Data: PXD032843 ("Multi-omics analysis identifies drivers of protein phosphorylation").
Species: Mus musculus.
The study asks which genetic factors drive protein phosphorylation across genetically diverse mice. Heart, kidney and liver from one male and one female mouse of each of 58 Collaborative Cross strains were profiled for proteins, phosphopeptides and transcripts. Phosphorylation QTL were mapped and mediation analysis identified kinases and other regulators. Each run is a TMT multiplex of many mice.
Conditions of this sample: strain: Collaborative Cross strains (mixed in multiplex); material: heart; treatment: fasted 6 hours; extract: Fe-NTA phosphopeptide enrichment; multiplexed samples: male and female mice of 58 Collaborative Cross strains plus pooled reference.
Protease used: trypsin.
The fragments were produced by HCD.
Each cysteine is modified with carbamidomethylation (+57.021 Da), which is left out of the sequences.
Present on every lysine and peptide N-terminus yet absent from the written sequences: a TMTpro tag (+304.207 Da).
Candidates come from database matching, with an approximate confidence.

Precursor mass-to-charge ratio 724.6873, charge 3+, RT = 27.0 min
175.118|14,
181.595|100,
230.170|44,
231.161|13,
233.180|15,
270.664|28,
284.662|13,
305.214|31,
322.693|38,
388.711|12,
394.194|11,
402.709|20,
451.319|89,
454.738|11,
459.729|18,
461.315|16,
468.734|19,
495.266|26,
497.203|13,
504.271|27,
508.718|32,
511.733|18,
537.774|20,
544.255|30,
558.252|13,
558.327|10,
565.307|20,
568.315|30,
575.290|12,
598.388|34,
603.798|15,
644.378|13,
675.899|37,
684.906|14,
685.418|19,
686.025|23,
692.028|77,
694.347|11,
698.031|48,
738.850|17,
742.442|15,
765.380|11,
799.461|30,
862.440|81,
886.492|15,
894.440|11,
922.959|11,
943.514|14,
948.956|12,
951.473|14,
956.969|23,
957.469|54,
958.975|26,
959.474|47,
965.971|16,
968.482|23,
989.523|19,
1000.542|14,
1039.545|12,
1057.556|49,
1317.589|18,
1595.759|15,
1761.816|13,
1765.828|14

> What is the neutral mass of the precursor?
Result 2171.040 Da; calc: (m/z − 1.00728) × 3.

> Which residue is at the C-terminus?
K = lysine.

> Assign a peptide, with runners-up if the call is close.
RNS[Phospho]CNVGGGSGGSFK
Chance of being right: 0.99

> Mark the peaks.
b1 2+ 231.161, whole tag 305.214, b3-H3PO4 2+ 322.693, b4-H3PO4 2+ 402.709, y1 451.319, b5-H3PO4 2+ 459.729, b1 461.315, b5 2+ 508.718, b7-H3PO4 2+ 537.774, b6 2+ 558.252, b2-NH3 558.327, y2 598.388, b3-H3PO4 644.378, y3 685.418, p-H3PO4 3+ 692.028, b13-H3PO4 2+ 738.850, y4 742.442, y5 799.461, y6 886.492, y7 943.514, y8 1000.542, y9-H2O 1039.545, y9 1057.556

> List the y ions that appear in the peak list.
y1, y2, y3, y4, y5, y6, y7, y8 and y9.

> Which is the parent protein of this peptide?
7SK snRNA methylphosphate capping enzyme (Mepce, Q8K3A9), residues 124 to 138.

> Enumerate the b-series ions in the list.
b1, b5 and b6.